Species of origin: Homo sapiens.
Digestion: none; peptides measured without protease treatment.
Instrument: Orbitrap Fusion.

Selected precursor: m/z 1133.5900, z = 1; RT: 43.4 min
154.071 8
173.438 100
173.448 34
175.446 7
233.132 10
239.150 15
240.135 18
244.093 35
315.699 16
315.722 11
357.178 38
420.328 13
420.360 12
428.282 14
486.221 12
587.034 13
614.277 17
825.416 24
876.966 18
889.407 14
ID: NELEQKM(ox)LL (prob. 99%)
PTMs: oxidation on M7
Theoretical neutral mass: 1132.5798 Da
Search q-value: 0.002
Species: Homo sapiens
Order not shown by the fragments: N1-E2, K6-M7
Labelled peaks: {"244.093": "b2", "357.178": "b3", "486.221": "b4", "614.277": "b5", "825.416": "b7-64", "889.407": "b7"}